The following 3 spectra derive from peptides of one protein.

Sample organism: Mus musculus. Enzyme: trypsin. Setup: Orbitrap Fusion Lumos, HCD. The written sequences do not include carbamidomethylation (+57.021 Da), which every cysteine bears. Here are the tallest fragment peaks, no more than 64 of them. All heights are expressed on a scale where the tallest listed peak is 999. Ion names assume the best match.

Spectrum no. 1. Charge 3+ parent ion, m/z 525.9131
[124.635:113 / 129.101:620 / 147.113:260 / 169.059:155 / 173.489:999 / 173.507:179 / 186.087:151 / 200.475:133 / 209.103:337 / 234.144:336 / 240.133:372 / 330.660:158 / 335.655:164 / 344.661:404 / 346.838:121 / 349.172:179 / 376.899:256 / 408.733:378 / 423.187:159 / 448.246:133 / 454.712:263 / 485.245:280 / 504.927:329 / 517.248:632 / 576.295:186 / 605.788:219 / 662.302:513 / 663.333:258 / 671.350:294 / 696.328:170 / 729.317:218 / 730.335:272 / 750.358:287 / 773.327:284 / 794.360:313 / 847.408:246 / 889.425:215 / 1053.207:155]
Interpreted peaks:
mz,ion
129.101,y1-H2O
147.113,y1
169.059,b2-NH3
186.087,b2
234.144,y2
349.172,y3
448.246,y4
576.295,y6
663.333,y7
729.317,b7
750.358,y8
847.408,y9
Proposed peptide: GQGKDDQPSSGAVDSK
Confidence: 99%

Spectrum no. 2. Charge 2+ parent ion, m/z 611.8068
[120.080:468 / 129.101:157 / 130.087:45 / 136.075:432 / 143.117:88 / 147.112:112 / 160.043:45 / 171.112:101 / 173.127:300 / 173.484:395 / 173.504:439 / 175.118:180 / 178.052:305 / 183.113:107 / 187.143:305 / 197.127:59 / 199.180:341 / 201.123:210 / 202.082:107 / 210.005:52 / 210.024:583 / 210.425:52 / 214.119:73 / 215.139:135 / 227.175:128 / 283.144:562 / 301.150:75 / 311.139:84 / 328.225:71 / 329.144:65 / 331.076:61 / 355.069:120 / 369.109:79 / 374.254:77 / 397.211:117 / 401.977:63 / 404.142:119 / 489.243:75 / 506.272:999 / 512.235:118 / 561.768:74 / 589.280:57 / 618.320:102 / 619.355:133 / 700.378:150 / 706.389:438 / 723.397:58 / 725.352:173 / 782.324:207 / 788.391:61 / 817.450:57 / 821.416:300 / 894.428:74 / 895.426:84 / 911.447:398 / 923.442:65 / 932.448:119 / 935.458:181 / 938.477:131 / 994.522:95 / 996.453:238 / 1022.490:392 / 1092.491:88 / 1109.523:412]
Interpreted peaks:
mz,ion
120.080,imm F
173.127,a2
175.118,y1
183.113,b2-H2O
201.123,b2
404.142,int. SSND
489.243,y4-NH3
506.272,y4
619.355,y5
706.389,y6
821.416,y7
935.458,y8
1022.490,y9
1092.491,y10-NH3
1109.523,y10
Proposed peptide: ISSNDSLPSFR
Confidence: 99%

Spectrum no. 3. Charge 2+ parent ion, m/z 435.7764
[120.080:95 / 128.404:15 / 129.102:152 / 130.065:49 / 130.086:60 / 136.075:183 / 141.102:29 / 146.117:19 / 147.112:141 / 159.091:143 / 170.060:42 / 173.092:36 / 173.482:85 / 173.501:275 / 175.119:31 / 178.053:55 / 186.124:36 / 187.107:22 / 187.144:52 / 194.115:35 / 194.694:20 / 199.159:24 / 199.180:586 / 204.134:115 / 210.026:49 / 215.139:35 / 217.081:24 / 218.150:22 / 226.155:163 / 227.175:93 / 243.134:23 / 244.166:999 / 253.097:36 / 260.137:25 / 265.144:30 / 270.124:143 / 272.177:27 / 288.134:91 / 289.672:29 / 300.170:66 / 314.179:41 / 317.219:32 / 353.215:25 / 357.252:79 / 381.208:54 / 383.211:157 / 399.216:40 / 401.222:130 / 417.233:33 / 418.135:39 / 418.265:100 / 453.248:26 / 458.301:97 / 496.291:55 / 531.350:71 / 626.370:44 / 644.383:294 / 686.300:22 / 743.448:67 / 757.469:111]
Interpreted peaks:
mz,ion
129.102,y1-H2O
130.086,y1-NH3
147.112,y1
159.091,imm W
187.144,int. TI-CO
199.180,a2
215.139,int. TI
226.155,y2-H2O
227.175,b2
244.166,y2
270.124,int. WT-H2O
272.177,int. LW-CO
288.134,int. WT
300.170,int. LW
314.179,y5-NH3^2
357.252,y3
383.211,int. LWT-H2O
401.222,int. LWT
458.301,y4
496.291,b4-H2O
626.370,y5-H2O
644.383,y5
757.469,y6
Proposed peptide: ILWTIPK
Confidence: 99%

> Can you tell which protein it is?
Rho GTPase-activating protein 18 (Arhgap18, Q8K0Q5).

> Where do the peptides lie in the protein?
GQGKDDQPSSGAVDSK (199-214), ISSNDSLPSFR (255-265), ILWTIPK (521-527).

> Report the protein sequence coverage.
5% (34 of 663 residues).